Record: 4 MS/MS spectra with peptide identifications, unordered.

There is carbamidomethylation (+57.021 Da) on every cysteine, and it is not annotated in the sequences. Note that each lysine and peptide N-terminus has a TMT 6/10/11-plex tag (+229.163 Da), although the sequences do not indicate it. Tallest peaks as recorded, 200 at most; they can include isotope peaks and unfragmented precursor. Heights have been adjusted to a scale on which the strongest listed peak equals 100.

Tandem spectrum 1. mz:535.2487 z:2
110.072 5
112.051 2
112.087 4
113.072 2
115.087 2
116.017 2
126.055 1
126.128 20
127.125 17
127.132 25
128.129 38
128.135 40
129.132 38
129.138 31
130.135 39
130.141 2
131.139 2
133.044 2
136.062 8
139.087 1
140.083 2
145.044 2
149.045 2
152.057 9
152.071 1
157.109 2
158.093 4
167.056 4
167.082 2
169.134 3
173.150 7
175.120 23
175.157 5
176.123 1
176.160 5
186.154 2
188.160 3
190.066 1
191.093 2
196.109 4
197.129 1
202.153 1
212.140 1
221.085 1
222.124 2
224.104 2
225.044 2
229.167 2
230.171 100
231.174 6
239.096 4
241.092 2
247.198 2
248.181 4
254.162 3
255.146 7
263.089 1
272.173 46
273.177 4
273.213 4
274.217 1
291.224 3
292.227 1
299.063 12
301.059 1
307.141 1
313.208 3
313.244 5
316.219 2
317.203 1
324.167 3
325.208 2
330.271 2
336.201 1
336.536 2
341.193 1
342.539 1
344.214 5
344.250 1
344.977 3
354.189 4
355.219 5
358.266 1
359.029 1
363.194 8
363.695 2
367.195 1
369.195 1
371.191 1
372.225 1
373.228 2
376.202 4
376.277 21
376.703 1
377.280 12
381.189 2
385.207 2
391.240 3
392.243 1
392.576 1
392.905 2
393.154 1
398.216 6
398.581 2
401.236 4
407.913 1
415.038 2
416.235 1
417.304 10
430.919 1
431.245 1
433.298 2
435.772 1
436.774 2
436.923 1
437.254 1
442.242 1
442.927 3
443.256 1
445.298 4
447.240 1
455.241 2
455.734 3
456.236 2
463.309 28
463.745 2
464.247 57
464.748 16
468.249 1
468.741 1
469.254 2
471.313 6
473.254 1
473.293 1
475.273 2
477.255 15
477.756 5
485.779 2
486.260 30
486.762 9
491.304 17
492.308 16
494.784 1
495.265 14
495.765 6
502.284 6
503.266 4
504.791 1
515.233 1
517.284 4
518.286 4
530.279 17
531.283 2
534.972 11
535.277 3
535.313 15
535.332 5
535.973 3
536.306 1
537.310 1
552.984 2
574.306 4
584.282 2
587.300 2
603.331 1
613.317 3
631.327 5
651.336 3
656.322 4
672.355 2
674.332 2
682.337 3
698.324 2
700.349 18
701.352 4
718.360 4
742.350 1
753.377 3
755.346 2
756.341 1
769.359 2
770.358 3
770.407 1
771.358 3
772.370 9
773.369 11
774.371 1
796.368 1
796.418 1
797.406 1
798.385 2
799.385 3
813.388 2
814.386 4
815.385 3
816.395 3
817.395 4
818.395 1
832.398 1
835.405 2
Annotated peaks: 230.17 [whole tag] | 272.17 [y2] | 128.14 [reporter] | 130.14 [reporter] | 128.13 [reporter] | 129.13 [reporter] | 129.14 [reporter] | 486.26 [prec-98(2+)] | 127.13 [reporter] | 175.12 [y1] | 126.13 [reporter] | 700.35 [b5-98] | 127.13 [reporter] | 530.28 [b3] | 486.76 [prec-98(2+) 13C] | 255.15 [y2-17] | 502.28 [a3] | 231.17 [whole tag 13C] | 344.21 [b1] | 631.33 [b4] | 112.09 [Imm-R-17] | 401.24 [b2] | 701.35 [b5-98 13C] | 273.18 [y2 13C] | 158.09 [y1-17] | 613.32 [b4-18] | 254.16 [y2-18] | 130.14 [reporter] | 131.14 [reporter] | 531.28 [b3 13C] | 316.22 [a1] | 157.11 [y1-18] | 603.33 [a4] | 341.19 [y3-98] | 797.41 [b6-98] | 176.12 [y1 13C] | 442.24 [y4-98]
Best match: NGETS(ph)PR [99%]
Chemical formula: C37[13C]4H70N12[15N]O18P
Source protein: Gamma-adducin (Add3, Q9QYB5)
Measured neutral mass: 1068.483 Da

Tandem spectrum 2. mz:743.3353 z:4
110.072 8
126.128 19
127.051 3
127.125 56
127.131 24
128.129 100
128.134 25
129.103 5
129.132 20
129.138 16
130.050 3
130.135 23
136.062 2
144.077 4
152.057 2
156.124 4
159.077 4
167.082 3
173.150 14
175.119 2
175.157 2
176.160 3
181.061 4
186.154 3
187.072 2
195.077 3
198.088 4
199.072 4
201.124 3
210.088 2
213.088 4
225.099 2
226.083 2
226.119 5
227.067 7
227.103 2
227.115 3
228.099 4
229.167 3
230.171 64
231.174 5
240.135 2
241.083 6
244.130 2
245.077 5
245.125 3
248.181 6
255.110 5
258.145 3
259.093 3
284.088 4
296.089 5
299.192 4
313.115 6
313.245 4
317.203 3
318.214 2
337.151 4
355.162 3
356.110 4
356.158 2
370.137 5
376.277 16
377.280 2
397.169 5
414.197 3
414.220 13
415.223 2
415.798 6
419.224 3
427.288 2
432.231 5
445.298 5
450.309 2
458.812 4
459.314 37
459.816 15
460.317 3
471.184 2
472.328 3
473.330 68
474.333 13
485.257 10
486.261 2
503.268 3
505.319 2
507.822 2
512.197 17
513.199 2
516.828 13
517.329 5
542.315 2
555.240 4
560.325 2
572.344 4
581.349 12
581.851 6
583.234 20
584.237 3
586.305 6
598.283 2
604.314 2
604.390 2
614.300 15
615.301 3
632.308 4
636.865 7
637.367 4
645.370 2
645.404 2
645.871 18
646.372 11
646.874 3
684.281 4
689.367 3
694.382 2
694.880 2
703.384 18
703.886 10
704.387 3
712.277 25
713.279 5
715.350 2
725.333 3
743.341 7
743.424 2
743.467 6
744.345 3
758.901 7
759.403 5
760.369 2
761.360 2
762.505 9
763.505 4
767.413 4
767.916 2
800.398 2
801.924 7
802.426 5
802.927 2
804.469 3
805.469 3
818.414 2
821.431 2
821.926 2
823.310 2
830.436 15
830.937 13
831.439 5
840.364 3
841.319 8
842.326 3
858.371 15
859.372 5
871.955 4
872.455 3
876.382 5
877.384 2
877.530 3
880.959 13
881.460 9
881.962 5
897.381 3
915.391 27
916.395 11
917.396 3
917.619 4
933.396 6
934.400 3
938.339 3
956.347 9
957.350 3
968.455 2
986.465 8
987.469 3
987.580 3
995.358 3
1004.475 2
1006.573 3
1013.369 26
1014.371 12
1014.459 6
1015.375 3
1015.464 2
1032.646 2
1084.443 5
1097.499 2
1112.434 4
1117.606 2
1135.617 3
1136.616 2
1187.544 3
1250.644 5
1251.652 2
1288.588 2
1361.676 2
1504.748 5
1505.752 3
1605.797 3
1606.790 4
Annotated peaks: 128.13 [reporter] | 473.33 [y2] | 230.17 [whole tag] | 127.13 [reporter] | 459.31 [y4(2+)] | 915.39 [b7-98] | 1013.37 [b7] | 712.28 [b4] | 128.13 [reporter] | 127.13 [reporter] | 130.14 [reporter] | 129.13 [reporter] | 583.23 [b3] | 126.13 [reporter] | 703.38 [y8(2+)] | 645.87 [y7(2+)] | 512.20 [b2] | 129.14 [reporter] | 376.28 [y1] | 459.82 [y4(2+) 13C] | 614.30 [b4-98] | 858.37 [b6-98] | 830.44 [y11-98(2+)] | 414.22 [b2-98] | 516.83 [y5(2+)] | 880.96 [y12-98(2+)] | 474.33 [y2 13C] | 830.94 [y11-98(2+) 13C] | 581.35 [y6(2+)] | 1014.37 [b7 13C] | 646.37 [y7(2+) 13C] | 916.40 [b7-98 13C] | 485.26 [b3-98] | 703.89 [y8(2+) 13C] | 956.35 [b6] | 881.46 [y12-98(2+) 13C] | 841.32 [b5] | 636.87 [y7-18(2+)] | 758.90 [y9-17(2+)] | 743.34 [prec(4+)] | 801.92 [y10-98(2+)] | 227.07 [int ED-18] | 581.85 [y6(2+) 13C] | 241.08 [int EE-18] | 1014.46 [b8-98] | 415.80 [y3(2+)] | 713.28 [b4 13C] | 859.37 [b6-98 13C] | 881.96 [y12-98(2+) 13C2] | 831.44 [y11-98(2+) 13C2] | 517.33 [y5(2+) 13C] | 397.17 [b1] | 802.43 [y10-98(2+) 13C] | 1084.44 [a8] | 231.17 [whole tag 13C] | 245.08 [int ED] | 445.30 [int SK] | 759.40 [y9-17(2+) 13C] | 767.41 [y9(2+)] | 684.28 [a4] | 555.24 [a3] | 1112.43 [b8] | 572.34 [y6-18(2+)] | 159.08 [int TG] | 637.37 [y7-18(2+) 13C] | 917.62 [y4] | 957.35 [b6 13C] | 704.39 [y8(2+) 13C2] | 646.87 [y7(2+) 13C2] | 460.32 [y4(2+) 13C2] | 258.15 [int GVT] | 842.33 [b5 13C] | 615.30 [b4-98 13C] | 201.12 [int VT] | 938.34 [b6-18] | 584.24 [b3 13C] | 1015.38 [b7 13C2] | 917.40 [b7-98 13C2] | 259.09 [int EE] | 995.36 [b7-18] | 689.37 [int EDSK] | 513.20 [b2 13C] | 560.33 [int DSK] | 694.88 [y8-18(2+) 13C] | 486.26 [b3-98 13C] | 767.92 [y9(2+) 13C] | 823.31 [b5-18] | 1015.46 [b8-98 13C] | 802.93 [y10-98(2+) 13C2] | 377.28 [y1 13C] | 542.32 [int DSK-18] | 694.38 [y8-18(2+)] | 427.29 [int SK-18] | 1032.65 [y5] | 415.22 [b2-98 13C] | 450.31 [y4-18(2+)] | 507.82 [y5-18(2+)] | 240.14 [int GVT-18] | 187.07 [int DA]
Best match: S(ph)DAEEDGVTGS(ph)QDEEDSKPK [98%]
Chemical formula: C107[13C]12H193N26[15N]3O54P2
Source protein: Calnexin (Canx, P35564)
Measured neutral mass: 2969.312 Da

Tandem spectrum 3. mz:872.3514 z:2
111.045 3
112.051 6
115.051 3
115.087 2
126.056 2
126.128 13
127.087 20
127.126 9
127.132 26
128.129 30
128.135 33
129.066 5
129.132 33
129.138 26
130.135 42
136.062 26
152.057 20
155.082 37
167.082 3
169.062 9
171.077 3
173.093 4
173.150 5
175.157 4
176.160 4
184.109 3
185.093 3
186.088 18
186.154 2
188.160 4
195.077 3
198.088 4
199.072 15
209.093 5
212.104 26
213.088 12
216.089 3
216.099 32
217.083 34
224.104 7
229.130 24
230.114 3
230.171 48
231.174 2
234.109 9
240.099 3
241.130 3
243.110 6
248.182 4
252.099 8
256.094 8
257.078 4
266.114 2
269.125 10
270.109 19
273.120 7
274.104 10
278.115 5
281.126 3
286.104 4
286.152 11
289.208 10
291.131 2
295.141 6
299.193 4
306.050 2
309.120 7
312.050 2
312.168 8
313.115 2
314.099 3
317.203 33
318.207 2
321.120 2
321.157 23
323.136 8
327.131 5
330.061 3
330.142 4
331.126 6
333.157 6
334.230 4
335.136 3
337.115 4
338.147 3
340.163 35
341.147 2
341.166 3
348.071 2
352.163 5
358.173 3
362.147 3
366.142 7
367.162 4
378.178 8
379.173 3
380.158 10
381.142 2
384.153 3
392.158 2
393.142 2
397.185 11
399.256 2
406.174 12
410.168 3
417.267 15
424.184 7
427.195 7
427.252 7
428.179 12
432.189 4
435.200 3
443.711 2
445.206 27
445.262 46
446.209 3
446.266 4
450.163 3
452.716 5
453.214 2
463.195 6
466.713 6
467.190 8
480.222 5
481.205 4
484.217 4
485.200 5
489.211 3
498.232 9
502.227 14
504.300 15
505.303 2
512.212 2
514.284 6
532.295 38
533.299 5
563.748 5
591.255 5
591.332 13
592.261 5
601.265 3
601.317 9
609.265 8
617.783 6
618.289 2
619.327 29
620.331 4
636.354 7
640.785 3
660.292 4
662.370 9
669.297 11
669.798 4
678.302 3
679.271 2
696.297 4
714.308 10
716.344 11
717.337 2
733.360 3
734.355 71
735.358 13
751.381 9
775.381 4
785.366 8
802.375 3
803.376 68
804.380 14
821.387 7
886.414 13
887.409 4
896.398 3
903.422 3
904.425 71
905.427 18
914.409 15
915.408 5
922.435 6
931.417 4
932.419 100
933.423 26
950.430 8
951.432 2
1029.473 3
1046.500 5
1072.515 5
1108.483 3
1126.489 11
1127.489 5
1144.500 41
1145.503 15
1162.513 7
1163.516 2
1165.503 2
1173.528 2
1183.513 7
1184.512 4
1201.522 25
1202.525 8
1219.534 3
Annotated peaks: 932.42 [b7-98] | 734.36 [b5] | 803.38 [b6-98] | 230.17 [whole tag] | 445.26 [b2] | 130.14 [reporter] | 1144.50 [b9-98] | 532.30 [b3] | 155.08 [int GP] | 340.16 [int PGGQ] | 217.08 [y2-17] | 128.14 [reporter] | 317.20 [b1] | 129.13 [reporter] | 216.10 [y2-18] | 128.13 [reporter] | 619.33 [b4] | 445.21 [y5] | 212.10 [int GPG] | 127.13 [reporter] | 129.14 [reporter] | 933.42 [b7-98 13C] | 1201.52 [b10-98] | 127.09 [int GP-28] | 270.11 [int PDG] | 186.09 [int GQ] | 504.30 [a3] | 1145.50 [b9-98 13C] | 417.27 [a2] | 804.38 [b6-98 13C] | 502.23 [y6] | 126.13 [reporter] | 591.33 [a4] | 735.36 [b5 13C] | 428.18 [y5-17] | 213.09 [int PD] | 716.34 [b5-18] | 274.10 [y3-17] | 269.13 [int GPGG] | 289.21 [a1] | 714.31 [y8] | 127.13 [reporter] | 234.11 [y2] | 601.32 [b4-18] | 1202.53 [b10-98 13C] | 273.12 [y3-18] | 427.25 [b2-18] | 424.18 [int PDGPG] | 427.20 [y5-18] | 514.28 [b3-18] | 331.13 [y4-17] | 243.11 [int GGQ] | 485.20 [y6-17] | 327.13 [int DGPG] | 533.30 [b3 13C] | 481.21 [int PDGPGG] | 446.27 [b2 13C] | 484.22 [y6-18] | 330.14 [y4-18] | 620.33 [b4 13C] | 367.16 [int PDGP] | 696.30 [y8-18] | 1029.47 [b8-98] | 446.21 [y5 13C] | 341.17 [int PGGQ 13C] | 185.09 [int PD-28] | 115.05 [int GG] | 231.17 [whole tag 13C] | 505.30 [a3 13C] | 291.13 [y3] | 717.34 [b5-18 13C] | 318.21 [b1 13C]
Best match: SQSSDS(ph)EPDGPGGQS [99%]
Chemical formula: C62[13C]4H104N18[15N]O34P
Source protein: Cytochrome b-245 chaperone 1 (Cybc1, Q3TYS2)
Measured neutral mass: 1742.688 Da

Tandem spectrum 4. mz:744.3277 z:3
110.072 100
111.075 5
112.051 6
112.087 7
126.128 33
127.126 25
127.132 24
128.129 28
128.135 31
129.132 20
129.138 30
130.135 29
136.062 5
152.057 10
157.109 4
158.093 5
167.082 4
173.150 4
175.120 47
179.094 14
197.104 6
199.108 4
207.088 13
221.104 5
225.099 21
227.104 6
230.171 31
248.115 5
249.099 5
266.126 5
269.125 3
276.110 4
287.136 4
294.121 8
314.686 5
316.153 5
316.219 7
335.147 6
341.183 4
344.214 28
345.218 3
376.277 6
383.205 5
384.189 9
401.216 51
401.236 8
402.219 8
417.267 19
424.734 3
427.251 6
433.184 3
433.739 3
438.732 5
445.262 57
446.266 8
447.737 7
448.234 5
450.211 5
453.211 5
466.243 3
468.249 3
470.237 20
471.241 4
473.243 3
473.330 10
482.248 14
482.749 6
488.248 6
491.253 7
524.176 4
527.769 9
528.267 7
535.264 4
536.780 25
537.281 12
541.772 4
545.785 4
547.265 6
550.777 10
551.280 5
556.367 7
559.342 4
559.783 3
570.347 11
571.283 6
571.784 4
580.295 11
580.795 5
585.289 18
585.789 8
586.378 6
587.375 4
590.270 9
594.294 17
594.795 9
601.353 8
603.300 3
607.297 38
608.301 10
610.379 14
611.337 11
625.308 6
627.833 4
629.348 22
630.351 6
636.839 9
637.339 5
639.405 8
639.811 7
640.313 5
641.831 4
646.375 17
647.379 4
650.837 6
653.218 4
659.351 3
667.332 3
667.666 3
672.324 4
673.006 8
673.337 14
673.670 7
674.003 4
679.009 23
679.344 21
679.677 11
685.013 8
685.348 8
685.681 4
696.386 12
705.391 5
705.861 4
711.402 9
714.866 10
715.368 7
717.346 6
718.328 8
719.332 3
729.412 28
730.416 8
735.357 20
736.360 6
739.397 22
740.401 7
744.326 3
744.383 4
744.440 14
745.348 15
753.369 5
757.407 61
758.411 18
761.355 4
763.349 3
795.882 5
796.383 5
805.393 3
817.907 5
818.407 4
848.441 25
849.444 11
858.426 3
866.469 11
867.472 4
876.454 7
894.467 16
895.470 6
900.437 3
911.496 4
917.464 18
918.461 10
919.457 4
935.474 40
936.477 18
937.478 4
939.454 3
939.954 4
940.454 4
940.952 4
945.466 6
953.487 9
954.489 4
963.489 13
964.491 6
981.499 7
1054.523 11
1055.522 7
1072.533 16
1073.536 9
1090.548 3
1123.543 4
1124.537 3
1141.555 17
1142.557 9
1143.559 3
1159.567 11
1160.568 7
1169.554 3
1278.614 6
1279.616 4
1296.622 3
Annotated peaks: 110.07 [Imm-H] | 757.41 [b5] | 445.26 [b2] | 401.22 [y3] | 175.12 [y1] | 935.47 [y8-98] | 607.30 [y5-98] | 126.13 [reporter] | 230.17 [whole tag] | 128.14 [reporter] | 129.14 [reporter] | 130.14 [reporter] | 128.13 [reporter] | 344.21 [b1] | 729.41 [a5] | 848.44 [y7-98] | 127.13 [reporter] | 127.13 [reporter] | 629.35 [b4] | 739.40 [b5-18] | 225.10 [int HS] | 129.13 [reporter] | 735.36 [y6-98] | 470.24 [y4-98] | 417.27 [a2] | 758.41 [b5 13C] | 936.48 [y8-98 13C] | 594.29 [b9-98(2+)] | 894.47 [b6] | 1072.53 [y9-98] | 482.25 [b7-98(2+)] | 207.09 [int HS-18] | 963.49 [b7-98] | 849.44 [y7-98 13C] | 611.34 [b4-18] | 866.47 [a6] | 608.30 [y5-98 13C] | 714.87 [b11-98(2+)] | 550.78 [b8-98(2+)] | 384.19 [y3-17] | 1073.54 [y9-98 13C] | 594.80 [b9-98(2+) 13C] | 446.27 [b2 13C] | 402.22 [y3 13C] | 730.42 [a5 13C] | 601.35 [a4] | 876.45 [b6-18] | 112.09 [Imm-R-17] | 740.40 [b5-18 13C] | 447.74 [b6(2+)] | 316.22 [a1] | 715.37 [b11-98(2+) 13C] | 736.36 [y6-98 13C] | 630.35 [b4 13C] | 227.10 [int PE] | 650.84 [b10-98(2+)] | 482.75 [b7-98(2+) 13C] | 197.10 [int HS-28] | 427.25 [b2-18] | 895.47 [b6 13C] | 964.49 [b7-98 13C] | 266.13 [int QH] | 450.21 [int PSQH] | 111.08 [Imm-H 13C] | 438.73 [b6-18(2+)] | 383.21 [y3-18] | 448.23 [b6(2+) 13C] | 551.28 [b8-98(2+) 13C] | 158.09 [y1-17] | 937.48 [y8-98 13C2] | 867.47 [a6 13C] | 287.14 [y2-17] | 471.24 [y4-98 13C] | 199.11 [int TP] | 157.11 [y1-18] | 345.22 [b1 13C] | 466.24 [int HSIQ] | 744.33 [prec(3+)]
Best match: NTPSQHS(ph)HSIQHS(ph)PER [98%]
Chemical formula: C83[13C]4H138N29[15N]O35P2
Source protein: Bcl-2-associated transcription factor 1 (Bclaf1, Q8K019)
Measured neutral mass: 2229.961 Da

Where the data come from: Biological source: Mus musculus. The study examines signaling changes underlying beta-cell dysfunction in obese diabetic db/db mice and their recovery toward a normal phenotype when moved from a hyperglycemic to a euglycemic environment. Pancreatic islets from db/db and wild-type mice were profiled by TMT-based quantitative phosphoproteomics and sialylated N-glycopeptide proteomics.